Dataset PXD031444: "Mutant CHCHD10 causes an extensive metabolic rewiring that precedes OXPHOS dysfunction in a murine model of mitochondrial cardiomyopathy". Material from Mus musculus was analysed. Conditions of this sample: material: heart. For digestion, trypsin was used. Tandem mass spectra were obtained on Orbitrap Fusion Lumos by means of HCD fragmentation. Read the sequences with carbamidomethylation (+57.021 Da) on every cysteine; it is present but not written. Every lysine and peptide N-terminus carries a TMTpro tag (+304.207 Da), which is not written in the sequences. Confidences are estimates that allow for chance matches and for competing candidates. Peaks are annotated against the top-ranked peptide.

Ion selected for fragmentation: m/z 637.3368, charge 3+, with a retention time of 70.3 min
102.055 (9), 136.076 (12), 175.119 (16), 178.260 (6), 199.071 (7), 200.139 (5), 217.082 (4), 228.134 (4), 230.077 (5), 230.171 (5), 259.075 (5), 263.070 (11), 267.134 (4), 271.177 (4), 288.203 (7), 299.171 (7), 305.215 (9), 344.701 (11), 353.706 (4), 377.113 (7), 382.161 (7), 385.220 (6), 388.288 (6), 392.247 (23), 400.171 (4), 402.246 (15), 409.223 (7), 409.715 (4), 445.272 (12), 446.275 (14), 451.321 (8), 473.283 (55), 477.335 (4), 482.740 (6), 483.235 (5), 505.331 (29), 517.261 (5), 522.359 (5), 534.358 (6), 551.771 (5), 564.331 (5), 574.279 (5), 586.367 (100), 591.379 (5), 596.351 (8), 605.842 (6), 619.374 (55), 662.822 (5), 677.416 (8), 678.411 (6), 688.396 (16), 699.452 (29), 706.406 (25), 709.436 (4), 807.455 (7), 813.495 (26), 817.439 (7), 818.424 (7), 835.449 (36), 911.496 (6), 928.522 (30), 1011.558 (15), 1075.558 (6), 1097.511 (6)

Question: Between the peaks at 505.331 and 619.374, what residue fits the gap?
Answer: The step is 114.043; asparagine (N) has residue mass 114.043 and matches it.

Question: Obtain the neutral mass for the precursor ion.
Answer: The calculation (m/z − 1.00728) × 3 returns 1908.989 Da.

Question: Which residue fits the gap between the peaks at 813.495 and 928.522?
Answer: They sit 115.027 apart, and that matches aspartate (D) (residue mass 115.027).

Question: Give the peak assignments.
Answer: immonium E 102.055, y1 175.119, int. SE-H2O 199.071, int. LN-CO 200.139, int. SE 217.082, int. LN 228.134, int. DN 230.077, int. M(ox)D 263.070, y2-NH3 271.177, y2 288.203, int. LAN 299.171, intact tag 305.215, int. M(ox)DN 377.113, y3-NH3 385.220, b1 392.247, y3 402.246, y4 473.283, a2 477.335, b2 505.331, y5 586.367, a3 591.379, b3 619.374, a4 678.411, b4-H2O 688.396, y6 699.452, b4 706.406, a5 807.455, y7 813.495, b5-H2O 817.439, b5-NH3 818.424, b5 835.449, y8-NH3 911.496, y8 928.522, y9-CH4SO 1011.558, y9 1075.558, b7 1097.511

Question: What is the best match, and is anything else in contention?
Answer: SLNSEM(ox)DNILANLR (confidence 99%)

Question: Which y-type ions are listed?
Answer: y1, y2, y3, y4, y5, y6, y7, y8 and y9.

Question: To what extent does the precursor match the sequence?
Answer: The computed m/z is 637.3373; the error is therefore -0.7 ppm.

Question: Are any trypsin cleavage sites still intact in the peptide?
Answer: There are none.